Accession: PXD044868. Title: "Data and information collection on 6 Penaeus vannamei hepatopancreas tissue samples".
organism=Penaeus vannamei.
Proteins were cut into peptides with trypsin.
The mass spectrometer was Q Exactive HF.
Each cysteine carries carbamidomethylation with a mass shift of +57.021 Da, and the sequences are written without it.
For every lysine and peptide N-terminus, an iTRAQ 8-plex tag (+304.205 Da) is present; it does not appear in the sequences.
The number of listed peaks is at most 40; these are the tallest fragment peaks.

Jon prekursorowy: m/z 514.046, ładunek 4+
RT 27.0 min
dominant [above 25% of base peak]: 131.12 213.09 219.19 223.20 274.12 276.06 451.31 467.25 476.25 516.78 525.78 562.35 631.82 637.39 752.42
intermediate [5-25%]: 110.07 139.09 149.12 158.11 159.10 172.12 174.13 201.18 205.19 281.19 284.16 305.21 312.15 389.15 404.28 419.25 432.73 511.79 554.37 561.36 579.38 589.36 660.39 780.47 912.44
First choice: VHGEHSVPDVIQK
Assignment confidence: 0.99
PTMs: only the fixed ones
Formula: C77[13C]14H149N25[15N]2O26
Theoretical neutral mass: 2052.1577 Da
Explained intensity: 43%
Backbone bonds with an ion: 7 of 12
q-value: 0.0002
Source protein: threonine--tRNA ligase (C7M84_018032, A0A3R7QDG2)
Residues: 672-684
Organism: Penaeus vannamei
Residues the ladder does not order: H2-H5, P8-D9, V10-I11
Labelled peaks:
mz,ion
110.07,immonium H
284.16,SVP internal
312.15,VPD internal
404.28,b1
432.73,b5²⁺
451.31,y1
467.25,b6-H2O²⁺
476.25,b6²⁺
516.78,b7-H2O²⁺
525.78,b7²⁺
562.35,y2-NH3
579.38,y2
631.82,b9²⁺